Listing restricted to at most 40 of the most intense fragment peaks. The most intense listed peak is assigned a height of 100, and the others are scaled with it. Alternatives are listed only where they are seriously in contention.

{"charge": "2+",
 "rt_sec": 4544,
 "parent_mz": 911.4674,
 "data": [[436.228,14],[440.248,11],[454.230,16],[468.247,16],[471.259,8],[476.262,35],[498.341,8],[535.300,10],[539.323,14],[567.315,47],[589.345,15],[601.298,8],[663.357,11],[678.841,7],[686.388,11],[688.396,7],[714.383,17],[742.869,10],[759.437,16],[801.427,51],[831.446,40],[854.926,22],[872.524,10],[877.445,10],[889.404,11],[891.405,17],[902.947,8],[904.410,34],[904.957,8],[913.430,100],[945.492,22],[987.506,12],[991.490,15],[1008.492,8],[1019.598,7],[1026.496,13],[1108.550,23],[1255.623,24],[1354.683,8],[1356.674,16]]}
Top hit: LPEGAVFYNPAQVFNR
ID confidence: very strong
Chemical formula: C85H124N22O23 | Monoisotopic mass: 1820.9210 Da | Precursor error: -0.4 ppm | Intensity explained: 47% | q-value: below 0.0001 | Observed mass: 1820.920 Da
Fragment matches: 436.228 y3; 440.248 a5; 454.230 internal PEGAV; 468.247 b5; 535.300 y4; 539.323 a6; 567.315 b6; 601.298 internal PEGAVF; 663.357 y5; 686.388 a7; 714.383 b7; 831.446 y7; 854.926 y15^2; 877.445 b8; 902.947 p-NH3^2; 945.492 y8; 991.490 b9; 1108.550 y9; 1255.623 y10; 1354.683 y11

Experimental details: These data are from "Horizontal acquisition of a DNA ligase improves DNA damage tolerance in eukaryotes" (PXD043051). The sample analysed here came from Adineta vaga. The sample: material: whole animal soluble protein extract. The protease here was trypsin. MS used: timsTOF Pro.